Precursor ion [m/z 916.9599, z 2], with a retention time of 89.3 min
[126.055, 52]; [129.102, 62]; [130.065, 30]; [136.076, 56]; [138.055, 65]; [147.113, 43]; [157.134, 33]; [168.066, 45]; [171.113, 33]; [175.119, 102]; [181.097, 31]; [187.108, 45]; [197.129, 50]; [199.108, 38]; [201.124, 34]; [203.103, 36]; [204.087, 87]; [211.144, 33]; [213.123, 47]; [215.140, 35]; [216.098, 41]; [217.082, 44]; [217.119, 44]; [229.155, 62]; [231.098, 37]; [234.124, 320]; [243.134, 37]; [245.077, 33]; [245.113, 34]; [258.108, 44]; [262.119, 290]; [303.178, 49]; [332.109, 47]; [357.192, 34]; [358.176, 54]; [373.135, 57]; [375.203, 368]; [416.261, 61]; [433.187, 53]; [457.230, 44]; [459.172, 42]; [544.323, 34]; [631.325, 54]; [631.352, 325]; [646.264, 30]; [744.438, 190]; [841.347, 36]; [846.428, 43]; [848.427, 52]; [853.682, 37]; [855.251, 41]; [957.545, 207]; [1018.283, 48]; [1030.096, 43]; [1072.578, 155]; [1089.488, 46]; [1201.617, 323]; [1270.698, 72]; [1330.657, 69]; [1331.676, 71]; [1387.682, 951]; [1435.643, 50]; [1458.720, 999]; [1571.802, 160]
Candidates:
#1 NFLAGEEDNVISQIQR (0.99)
Monoisotopic mass: 1831.9064 Da
Mass error: -0.7 ppm
Bonds covered: 13 of 15
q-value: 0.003
Order taken from the database: N1-F2, N9-V10
Peak identities: 175.119 -> y1 | 303.178 -> y2 | 416.261 -> y3 | 544.323 -> y4 | 631.352 -> y5 | 744.438 -> y6 | 957.545 -> y8 | 1072.578 -> y9 | 1201.617 -> y10 | 1330.657 -> y11 | 1387.682 -> y12 | 1458.720 -> y13 | 1571.802 -> y14 | 262.119 -> b2 | 375.203 -> b3 | 1089.488 -> b10 | 357.192 -> b3-H2O | 358.176 -> b3-NH3 | 234.124 -> a2 | 201.124 -> internal IS | 216.098 -> internal SQ | 217.082 -> internal ED-CO | 245.077 -> internal ED | 258.108 -> internal AGE

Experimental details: The sample was digested using trypsin. The mass spectrometer was Q Exactive.